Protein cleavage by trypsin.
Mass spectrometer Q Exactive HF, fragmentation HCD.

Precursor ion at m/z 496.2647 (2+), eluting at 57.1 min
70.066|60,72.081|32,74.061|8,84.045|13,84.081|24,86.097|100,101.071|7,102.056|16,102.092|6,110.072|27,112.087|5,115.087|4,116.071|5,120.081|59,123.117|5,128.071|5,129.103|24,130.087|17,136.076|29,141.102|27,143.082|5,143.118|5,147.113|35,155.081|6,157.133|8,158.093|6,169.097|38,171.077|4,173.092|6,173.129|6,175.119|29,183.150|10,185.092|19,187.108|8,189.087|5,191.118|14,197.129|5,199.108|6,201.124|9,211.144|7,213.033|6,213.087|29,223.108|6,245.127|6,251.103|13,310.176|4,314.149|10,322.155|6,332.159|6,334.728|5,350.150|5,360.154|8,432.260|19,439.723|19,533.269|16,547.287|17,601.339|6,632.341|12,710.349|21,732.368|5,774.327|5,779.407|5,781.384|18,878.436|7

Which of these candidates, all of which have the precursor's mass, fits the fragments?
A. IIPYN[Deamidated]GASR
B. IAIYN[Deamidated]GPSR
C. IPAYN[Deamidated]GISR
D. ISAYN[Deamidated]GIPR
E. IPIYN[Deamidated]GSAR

C
Ion matches (b and y): 3 for A, 3 for B, 8 for C, 4 for D and 5 for E.

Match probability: 99%
Peak assignments: 175.119 y1 | 432.260 y4 | 547.287 y5 | 710.349 y6 | 781.384 y7 | 878.436 y8 | 439.723 y8++ | 211.144 b2 | 158.093 y1-NH3 | 245.127 y2-NH3 | 183.150 a2 | 332.159 int. PAY | 70.066 immonium P | 86.097 immonium L/I | 112.087 immonium R-NH3 | 136.076 immonium Y